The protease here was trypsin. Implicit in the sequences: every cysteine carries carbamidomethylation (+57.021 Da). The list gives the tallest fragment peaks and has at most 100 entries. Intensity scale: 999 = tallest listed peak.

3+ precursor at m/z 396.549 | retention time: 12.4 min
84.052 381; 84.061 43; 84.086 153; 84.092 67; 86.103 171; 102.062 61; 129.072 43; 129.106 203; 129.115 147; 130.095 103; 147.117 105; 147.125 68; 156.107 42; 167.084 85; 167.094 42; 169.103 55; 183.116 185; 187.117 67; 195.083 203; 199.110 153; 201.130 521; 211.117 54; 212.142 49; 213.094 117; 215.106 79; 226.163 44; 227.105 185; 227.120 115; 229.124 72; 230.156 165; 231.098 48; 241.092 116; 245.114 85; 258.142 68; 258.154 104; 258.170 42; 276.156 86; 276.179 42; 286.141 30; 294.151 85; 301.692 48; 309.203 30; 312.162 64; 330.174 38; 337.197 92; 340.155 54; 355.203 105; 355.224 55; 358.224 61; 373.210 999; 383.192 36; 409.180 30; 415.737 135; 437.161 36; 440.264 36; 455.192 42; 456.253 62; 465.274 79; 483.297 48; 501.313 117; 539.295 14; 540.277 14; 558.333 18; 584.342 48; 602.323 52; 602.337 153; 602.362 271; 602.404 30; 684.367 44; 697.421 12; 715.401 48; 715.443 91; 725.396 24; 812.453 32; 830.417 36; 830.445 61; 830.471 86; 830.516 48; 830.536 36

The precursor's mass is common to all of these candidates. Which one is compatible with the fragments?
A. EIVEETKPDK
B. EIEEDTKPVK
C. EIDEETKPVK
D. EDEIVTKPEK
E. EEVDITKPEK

It's E: EEVDITKPEK. Count the b and y ions that match: 0 for A, 0 for B, 2 for C, 4 for D and 9 for E.

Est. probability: 99%
Interpreted peaks: y1 at 147.117, y2 at 276.156, y3 at 373.210, y4 at 501.313, y5 at 602.362, y6 at 715.443, y6++ at 358.224, y7 at 830.471, y7++ at 415.737, y8++ at 465.274, y2-H2O at 258.142, y3-H2O at 355.203, y4-H2O at 483.297, y5-H2O at 584.342, y6-H2O at 697.421, y7-H2O at 812.453, b3-H2O at 340.155, a2 at 231.098, a3 at 330.174, internal TKPE at 456.253